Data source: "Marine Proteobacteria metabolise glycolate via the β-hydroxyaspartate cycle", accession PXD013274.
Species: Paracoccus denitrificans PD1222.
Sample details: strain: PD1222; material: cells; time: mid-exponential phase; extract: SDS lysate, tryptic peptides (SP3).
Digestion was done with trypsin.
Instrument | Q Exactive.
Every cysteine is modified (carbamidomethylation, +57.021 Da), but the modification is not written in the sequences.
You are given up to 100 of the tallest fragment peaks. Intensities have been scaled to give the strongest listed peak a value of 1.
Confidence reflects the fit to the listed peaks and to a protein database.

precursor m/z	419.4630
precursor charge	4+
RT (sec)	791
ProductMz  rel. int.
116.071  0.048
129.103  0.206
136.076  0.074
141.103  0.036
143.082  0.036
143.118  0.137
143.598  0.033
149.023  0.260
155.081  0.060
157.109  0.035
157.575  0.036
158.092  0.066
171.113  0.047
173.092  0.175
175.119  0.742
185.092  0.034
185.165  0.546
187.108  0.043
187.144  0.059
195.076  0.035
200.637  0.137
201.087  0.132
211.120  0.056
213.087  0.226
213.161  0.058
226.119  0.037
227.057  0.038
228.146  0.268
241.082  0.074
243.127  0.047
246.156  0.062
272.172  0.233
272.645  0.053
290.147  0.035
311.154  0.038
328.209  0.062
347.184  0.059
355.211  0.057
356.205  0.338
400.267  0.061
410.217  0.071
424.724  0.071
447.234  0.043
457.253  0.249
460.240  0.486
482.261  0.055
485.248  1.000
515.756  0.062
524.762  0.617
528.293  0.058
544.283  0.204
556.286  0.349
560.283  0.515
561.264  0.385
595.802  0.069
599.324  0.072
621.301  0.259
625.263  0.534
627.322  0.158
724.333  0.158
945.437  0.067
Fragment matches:
136.076 → immonium Y
143.082 → internal-AA
157.109 → y1-H2O
158.092 → y1-NH3
173.092 → internal-EA-CO
175.119 → y1
201.087 → internal-EA
211.120 → b2-NH3
228.146 → b2
243.127 → b4^2+
290.147 → y2
311.154 → y5^2+
328.209 → a3
356.205 → b3
424.724 → y7^2+
457.253 → a4
460.240 → y8^2+
485.248 → b4
515.756 → y9-H2O^2+
524.762 → y9^2+
528.293 → a5
556.286 → b5
560.283 → y10^2+
595.802 → y11^2+
599.324 → a6
621.301 → y5
627.322 → b6
Potential peptides:
* RAQEAAEAARPYADR (99%)
Mods: none
Precursor mass error: -0.3 ppm
Intensity explained: 59%
Bond coverage: 10 of 14
Protein match: ATP synthase gamma chain (atpG, A1B8N9)
Species: Paracoccus denitrificans
Neutral mass: 1673.823 Da